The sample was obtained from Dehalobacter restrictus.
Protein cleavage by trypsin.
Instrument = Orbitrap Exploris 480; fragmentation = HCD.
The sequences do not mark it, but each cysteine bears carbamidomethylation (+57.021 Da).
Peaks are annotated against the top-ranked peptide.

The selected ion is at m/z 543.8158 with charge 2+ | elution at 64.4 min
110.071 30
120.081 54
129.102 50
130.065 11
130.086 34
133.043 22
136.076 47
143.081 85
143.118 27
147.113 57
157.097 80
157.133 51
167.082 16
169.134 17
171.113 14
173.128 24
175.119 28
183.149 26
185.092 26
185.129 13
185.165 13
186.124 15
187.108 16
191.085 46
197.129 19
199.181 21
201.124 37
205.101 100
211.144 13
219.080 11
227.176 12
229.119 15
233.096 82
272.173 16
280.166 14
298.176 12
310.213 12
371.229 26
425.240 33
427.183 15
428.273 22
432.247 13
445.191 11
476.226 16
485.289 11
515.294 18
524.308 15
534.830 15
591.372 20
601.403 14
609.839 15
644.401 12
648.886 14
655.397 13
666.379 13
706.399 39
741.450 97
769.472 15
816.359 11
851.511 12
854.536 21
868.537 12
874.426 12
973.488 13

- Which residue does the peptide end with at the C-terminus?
  K, lysine.

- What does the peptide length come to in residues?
  Its length is 10 residues.

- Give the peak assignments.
  129.102  y1-H2O
130.086  y1-NH3
147.113  y1
201.124  y2-NH3
205.101  a2
233.096  b2
310.213  internal-LPV
371.229  y7²⁺
425.240  internal-PVLD
432.247  y4
524.308  internal-PVLDV
644.401  y6
741.450  y7
854.536  y8

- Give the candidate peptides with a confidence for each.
  TMLPVLDVAK [near certain, 99%]

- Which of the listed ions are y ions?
  y1, y4, y6, y7 and y8.

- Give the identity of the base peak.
  m/z 205.101 is assigned as a2, that is, the first 2 residues (TM), charge 1+, minus CO.